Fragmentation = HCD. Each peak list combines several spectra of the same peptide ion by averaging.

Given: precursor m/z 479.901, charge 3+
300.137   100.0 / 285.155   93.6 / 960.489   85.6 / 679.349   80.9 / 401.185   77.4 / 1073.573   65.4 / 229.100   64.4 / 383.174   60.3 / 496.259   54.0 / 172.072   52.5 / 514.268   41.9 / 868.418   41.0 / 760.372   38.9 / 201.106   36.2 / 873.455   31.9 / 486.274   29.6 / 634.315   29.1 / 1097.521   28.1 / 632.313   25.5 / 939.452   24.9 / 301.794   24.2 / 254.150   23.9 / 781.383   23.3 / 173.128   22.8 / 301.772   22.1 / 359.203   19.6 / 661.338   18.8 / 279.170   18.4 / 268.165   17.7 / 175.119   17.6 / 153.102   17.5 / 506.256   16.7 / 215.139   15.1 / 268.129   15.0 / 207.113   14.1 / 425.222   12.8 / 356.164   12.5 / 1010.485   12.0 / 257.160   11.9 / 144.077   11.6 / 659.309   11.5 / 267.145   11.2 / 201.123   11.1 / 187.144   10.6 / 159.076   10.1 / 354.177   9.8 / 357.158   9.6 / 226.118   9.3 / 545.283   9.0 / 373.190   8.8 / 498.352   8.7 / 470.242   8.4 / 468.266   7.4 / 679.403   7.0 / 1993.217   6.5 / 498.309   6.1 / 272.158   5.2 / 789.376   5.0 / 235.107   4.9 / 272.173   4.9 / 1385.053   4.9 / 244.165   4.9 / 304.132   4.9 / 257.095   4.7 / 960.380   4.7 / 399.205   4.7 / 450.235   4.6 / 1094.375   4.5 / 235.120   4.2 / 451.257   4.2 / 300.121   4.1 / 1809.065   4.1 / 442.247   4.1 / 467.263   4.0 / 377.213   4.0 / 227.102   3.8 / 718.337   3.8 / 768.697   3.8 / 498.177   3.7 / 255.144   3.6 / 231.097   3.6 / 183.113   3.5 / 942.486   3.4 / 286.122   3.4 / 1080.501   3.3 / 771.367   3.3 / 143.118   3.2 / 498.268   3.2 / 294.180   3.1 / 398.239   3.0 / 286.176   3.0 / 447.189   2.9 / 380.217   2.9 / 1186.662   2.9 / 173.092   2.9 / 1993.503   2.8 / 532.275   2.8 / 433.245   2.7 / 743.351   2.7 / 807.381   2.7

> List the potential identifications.
NGLLS(ph)IQSWSPR - very strong

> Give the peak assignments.
- b3, 285.16
- b2, 172.07
- y6, 760.37
- y7, 873.46
- y5, 632.31
- y3, 359.20
- y1, 175.12
- b3-NH3, 268.13
- a3, 257.16
- a2, 144.08
- b3-H2O, 267.15
- y4, 545.28
- y2, 272.17
- b5-H3PO4, 467.26
- y2-NH3, 255.14
- y8-H3PO4, 942.49
- b4, 398.24
- y6-NH3, 743.35

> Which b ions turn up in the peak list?
b2, b3 and b4.

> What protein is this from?
tRNA (guanine-N(1)-)-methyltransferase (trmD, P0A873), residues 28 to 39.

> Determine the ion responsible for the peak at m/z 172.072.
The ion at m/z 172.072 is b2, corresponding to the first 2 residues (NG), charge 1+.

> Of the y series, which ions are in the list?
y1, y2, y3, y4, y5, y6 and y7.